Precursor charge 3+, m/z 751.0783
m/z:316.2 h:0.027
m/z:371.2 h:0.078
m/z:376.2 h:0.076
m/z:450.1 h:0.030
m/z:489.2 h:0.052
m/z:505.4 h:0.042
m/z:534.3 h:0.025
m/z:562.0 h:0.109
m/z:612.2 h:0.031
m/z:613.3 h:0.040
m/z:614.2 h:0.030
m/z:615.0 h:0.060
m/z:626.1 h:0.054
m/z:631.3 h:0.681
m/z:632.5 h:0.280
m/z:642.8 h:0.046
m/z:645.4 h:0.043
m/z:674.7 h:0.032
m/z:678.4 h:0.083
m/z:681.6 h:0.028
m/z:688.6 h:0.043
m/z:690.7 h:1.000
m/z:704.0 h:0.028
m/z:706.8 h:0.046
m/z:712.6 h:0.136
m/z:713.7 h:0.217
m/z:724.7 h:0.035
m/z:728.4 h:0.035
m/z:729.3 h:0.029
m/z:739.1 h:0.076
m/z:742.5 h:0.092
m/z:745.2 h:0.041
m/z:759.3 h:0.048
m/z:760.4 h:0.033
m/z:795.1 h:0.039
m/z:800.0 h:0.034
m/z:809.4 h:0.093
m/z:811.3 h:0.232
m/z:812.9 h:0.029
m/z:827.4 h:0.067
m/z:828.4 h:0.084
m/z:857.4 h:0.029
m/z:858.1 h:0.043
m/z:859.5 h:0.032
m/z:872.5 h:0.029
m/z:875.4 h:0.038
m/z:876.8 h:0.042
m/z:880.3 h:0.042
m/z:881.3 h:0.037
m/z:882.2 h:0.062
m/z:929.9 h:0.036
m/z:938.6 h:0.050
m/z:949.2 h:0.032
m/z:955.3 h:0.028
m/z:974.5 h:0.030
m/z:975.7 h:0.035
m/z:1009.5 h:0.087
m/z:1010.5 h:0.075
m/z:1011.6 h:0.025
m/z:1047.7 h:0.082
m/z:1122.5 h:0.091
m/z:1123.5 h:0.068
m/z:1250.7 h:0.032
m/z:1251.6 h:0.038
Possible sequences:
1) [TMT6plex]-YSDTIAELQELQPSAK[TMT6plex] [99%]
Modified residues: a TMT 6/10/11-plex tag on the N-terminus and a TMT 6/10/11-plex tag on K16; Elemental formula: C94[13C]8H165N21[15N]2O33; Theoretical neutral mass: 2250.2149 Da; Mass error: -0.8 ppm; Protein match: Citron Rho-interacting kinase (CIT, O14578); Protein positions: 80-95; Measured neutral mass: 2250.213 Da; Order taken from the database: Y1-I5, A6-E7, S14-A15
What each peak is:
* 316.2 = y4++
* 376.2 = y1+
* 534.3 = y3+
* 562.0 = b8++
* 631.3 = y4+
* 632.5 = y4+ isotope
* 690.7 = b10++
* 759.3 = y5+
* 809.4 = b5+
* 811.3 = b12++
* 859.5 = b13++
* 872.5 = y6+
* 1009.5 = b7+
* 1122.5 = b8+
* 1123.5 = b8+ isotope
* 1250.7 = b9+

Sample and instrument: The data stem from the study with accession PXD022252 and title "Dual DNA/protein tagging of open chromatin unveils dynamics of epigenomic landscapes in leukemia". Species of origin: Homo sapiens. Sample details: material: nuclear lysate; extract: streptavidin enrichment of biotin-tagged chromatin proteins. The digesting enzyme was trypsin. Setup: LTQ Orbitrap, CID. Fragment tolerance: 0.5 m/z.